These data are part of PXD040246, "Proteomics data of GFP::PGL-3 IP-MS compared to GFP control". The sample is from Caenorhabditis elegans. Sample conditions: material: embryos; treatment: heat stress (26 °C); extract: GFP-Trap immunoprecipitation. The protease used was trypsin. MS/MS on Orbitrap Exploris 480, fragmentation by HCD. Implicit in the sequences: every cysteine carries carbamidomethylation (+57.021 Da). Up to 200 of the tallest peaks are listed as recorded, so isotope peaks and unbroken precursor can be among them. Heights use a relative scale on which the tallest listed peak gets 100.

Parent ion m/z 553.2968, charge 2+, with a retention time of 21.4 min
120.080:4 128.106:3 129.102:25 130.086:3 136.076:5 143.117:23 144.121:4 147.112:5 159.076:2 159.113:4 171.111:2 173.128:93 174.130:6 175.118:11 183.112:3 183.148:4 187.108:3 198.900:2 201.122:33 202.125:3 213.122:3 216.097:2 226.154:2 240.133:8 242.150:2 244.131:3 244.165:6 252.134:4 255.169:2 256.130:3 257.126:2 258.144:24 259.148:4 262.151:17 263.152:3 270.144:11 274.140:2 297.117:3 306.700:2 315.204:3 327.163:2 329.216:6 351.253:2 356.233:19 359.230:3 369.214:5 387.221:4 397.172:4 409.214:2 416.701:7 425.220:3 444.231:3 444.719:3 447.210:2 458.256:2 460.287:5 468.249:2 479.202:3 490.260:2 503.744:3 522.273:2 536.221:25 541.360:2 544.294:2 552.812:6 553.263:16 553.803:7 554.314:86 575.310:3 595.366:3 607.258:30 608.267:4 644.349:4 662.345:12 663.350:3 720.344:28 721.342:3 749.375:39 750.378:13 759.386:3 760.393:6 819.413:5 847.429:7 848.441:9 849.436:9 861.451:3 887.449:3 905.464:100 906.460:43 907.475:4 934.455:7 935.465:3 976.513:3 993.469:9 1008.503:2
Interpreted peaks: 175.12 -> y1 +R, 262.15 -> y2 +S, 460.29 -> y4 +VV, 575.31 -> y5 +D, 662.35 -> y6 +S, 749.38 -> y7 +S, 848.44 -> y8 +V, 905.46 -> y9 +G, 201.12 -> b2 +TV, 258.14 -> b3 +G, 887.45 -> y9-H2O, 444.23 -> y9-H2O^2, 444.72 -> y9-NH3^2, 183.11 -> b2-H2O, 240.13 -> b3-H2O, 173.13 -> a2, 544.29 -> p-H2O^2, 159.11 -> VS-CO internal, 187.11 -> VS internal, 256.13 -> VSS-H2O internal, 274.14 -> VSS internal, 174.13 -> a2 iso1, 202.13 -> b2 iso1, 259.15 -> b3 iso1, 263.15 -> y2 iso1, 663.35 -> y6 iso1, 750.38 -> y7 iso1, 906.46 -> y9 iso1
Proposed peptides:
1) TVGVSSDVVSR (0.99)
PTMs: none
Molecular formula: C45H80N14O18
Precursor mass error: +1.4 ppm
Share of listed intensity explained: 49%
Cleavages seen: 8 of 10
Source protein: MICOS complex subunit MIC19 (chch-3, Q21551)
Residues: 29-39
Taxon: Caenorhabditis elegans
Residues whose order the peaks leave open: T1-V2